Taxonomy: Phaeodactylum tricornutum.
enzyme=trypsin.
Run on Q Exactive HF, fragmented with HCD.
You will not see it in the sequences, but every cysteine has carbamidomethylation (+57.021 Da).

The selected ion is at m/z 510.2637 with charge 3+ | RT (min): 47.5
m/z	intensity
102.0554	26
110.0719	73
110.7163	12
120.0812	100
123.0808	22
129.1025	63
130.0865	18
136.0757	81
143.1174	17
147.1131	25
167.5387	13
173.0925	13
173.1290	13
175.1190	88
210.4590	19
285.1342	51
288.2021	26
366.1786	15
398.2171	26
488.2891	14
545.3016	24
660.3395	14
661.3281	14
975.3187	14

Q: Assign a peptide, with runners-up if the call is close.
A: FHLIASAEDQELR
Conf.: 0.99

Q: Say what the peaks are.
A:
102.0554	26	imm E
110.0719	73	imm H
110.7163	12	?
120.0812	100	imm F
123.0808	22	?
129.1025	63	?
130.0865	18	?
136.0757	81	?
143.1174	17	?
147.1131	25	?
167.5387	13	?
173.0925	13	?
173.1290	13	?
175.1190	88	y1+
210.4590	19	?
285.1342	51	b2+
288.2021	26	y2+
366.1786	15	?
398.2171	26	b3+
488.2891	14	?
545.3016	24	y4+
660.3395	14	?
661.3281	14	?
975.3187	14	?

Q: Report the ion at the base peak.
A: The m/z 120.0812 peak is imm F, meaning the immonium ion of phenylalanine.

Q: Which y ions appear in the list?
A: y1, y2 and y4.